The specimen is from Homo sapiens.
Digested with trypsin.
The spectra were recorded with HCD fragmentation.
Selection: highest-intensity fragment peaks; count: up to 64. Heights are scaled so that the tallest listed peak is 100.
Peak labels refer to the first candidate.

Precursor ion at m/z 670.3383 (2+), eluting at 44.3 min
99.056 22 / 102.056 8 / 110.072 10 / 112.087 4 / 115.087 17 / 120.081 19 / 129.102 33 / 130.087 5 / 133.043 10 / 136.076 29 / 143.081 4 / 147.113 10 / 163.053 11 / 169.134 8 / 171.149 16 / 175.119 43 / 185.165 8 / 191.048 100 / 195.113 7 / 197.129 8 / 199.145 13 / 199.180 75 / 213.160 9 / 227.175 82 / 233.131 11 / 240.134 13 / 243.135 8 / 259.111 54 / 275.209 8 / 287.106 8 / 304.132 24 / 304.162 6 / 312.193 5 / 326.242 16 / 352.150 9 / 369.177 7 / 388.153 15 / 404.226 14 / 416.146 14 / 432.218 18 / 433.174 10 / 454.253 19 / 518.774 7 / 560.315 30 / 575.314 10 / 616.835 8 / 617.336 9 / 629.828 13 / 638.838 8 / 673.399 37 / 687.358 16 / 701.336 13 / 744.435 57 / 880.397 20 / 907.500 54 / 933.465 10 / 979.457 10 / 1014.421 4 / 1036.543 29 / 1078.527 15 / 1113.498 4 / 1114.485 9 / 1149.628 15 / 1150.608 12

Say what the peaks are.
102.06 → E immonium
112.09 → R-NH3 immonium
136.08 → Y immonium
163.05 → a1
175.12 → y1
191.05 → b1
240.13 → b2-CH4SO
243.14 → LE internal
304.13 → b2
304.16 → y2
369.18 → b3-CH4SO
432.22 → y3
433.17 → b3
454.25 → y7^2
518.77 → y8^2
560.32 → y4
575.31 → y9^2
673.40 → y5
744.44 → y6
907.50 → y7
1036.54 → y8
1149.63 → y9

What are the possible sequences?
  [Carbamyl]-M[Oxidation]LEYALKQER, probability 0.99

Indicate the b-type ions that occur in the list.
b1, b2 and b3.

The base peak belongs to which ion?
The peak at m/z 191.048 is the ion b1, which here means the first residue (M), charge 1+.

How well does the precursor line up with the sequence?
The calculated m/z is 670.3374, so the error is +1.4 ppm.

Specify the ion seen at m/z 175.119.
The ion observed at m/z 175.119 is y1. It represents the last residue (R), charge 1+.